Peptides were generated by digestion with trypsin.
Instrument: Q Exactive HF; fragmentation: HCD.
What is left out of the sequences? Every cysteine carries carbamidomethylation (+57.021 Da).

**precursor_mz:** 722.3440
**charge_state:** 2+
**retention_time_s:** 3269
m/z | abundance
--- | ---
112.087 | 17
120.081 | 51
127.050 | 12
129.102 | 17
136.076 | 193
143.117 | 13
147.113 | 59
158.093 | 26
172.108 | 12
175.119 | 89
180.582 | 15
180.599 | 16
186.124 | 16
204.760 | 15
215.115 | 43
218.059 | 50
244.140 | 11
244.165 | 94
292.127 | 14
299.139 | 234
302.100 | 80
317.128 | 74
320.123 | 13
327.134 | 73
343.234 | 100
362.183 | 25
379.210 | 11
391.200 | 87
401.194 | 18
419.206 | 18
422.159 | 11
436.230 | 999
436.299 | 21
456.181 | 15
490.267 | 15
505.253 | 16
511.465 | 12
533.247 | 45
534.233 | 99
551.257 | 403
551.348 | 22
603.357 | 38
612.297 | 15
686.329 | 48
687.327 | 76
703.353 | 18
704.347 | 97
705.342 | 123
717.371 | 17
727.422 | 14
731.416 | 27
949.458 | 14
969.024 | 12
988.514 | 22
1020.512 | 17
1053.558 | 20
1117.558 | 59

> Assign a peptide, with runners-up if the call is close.
YYEEQQLVM[+15.9949]PK
Posterior probability: 99%

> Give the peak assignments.
147.113 y1, 244.165 y2, 391.200 y3, 490.267 y4, 603.357 y5, 731.416 y6, 988.514 y8, 1117.558 y9, 327.134 b2, 456.181 b3, 129.102 y1-H2O, 1053.558 y9-CH4SO, 299.139 a2, 422.159 internal YEE, 136.076 immonium Y

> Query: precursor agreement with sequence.
Calc. m/z 722.3449, error -1.2 ppm.